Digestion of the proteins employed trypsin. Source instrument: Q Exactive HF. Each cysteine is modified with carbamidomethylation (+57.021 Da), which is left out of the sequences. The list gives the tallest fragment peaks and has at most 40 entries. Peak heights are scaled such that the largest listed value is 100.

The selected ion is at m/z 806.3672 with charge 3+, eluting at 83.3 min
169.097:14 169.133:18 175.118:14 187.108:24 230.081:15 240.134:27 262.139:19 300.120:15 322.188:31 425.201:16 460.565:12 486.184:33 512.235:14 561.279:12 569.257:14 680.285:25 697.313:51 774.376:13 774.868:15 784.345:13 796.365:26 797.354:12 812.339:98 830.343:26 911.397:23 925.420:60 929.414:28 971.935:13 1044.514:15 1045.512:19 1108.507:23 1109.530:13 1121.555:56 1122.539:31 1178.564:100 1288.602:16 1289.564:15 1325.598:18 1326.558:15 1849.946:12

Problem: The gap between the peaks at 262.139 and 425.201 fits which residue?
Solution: gap=163.062; residue=tyrosine (Y); residue mass=163.063

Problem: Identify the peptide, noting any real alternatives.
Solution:
* VSASPDSADVYM[+15.9949]GPVIDQGSYDK (99%)

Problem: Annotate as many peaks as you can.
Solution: 1178.56 y11; 812.34 y7; 925.42 y8; 1121.56 y10; 697.31 y6; 486.18 int(PDSAD); 929.41 b10; 240.13 b3-H2O; 830.34 b9; 680.29 y6-NH3; 187.11 b2; 911.40 b10-H2O; 262.14 y2; 1325.60 y12; 425.20 y3; 300.12 int(SPD); 169.10 b2-H2O; 569.26 y5; 512.24 y4; 561.28 y10++

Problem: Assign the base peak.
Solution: Ion: y11. m/z: 1178.564. Corresponds to the last 11 residues (GPVIDQGSYDK), charge 1+.

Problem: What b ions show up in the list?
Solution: b2, b9 and b10.